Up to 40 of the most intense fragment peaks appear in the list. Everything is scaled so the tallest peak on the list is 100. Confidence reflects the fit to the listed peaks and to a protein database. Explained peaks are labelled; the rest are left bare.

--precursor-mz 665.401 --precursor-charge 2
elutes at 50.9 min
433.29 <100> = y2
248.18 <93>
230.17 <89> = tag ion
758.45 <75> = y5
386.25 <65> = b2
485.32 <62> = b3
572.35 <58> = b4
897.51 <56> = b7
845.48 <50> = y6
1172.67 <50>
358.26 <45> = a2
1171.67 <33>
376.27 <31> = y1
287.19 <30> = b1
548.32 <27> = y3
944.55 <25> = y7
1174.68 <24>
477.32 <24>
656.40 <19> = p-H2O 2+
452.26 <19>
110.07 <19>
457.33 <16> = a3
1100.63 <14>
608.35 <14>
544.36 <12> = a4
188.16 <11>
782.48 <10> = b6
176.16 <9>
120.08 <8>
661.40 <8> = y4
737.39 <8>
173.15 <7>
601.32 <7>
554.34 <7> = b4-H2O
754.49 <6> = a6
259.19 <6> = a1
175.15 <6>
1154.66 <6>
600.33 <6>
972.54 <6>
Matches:
#1 (tmt)-GVVSPIDGK(tmt) - 0.99
Formula: C54[13C]8H106N12[15N]2O17
Bond coverage: 8 of 8
Protein match: Zinc finger FYVE domain-containing protein (Zfyve9, A2A8R0)
Location: 1250-1258

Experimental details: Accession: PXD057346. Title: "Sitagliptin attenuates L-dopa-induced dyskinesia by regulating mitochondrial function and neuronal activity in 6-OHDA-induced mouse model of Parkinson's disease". The sample derives from Mus musculus. The sample: run type: fraction series; material: striatum; mixed conditions: vehicle + L-dopa and sitagliptin + L-dopa; fraction: fraction 01. The peptides come from proteins digested with trypsin. Instrument: Orbitrap Exploris 240; fragmentation: HCD.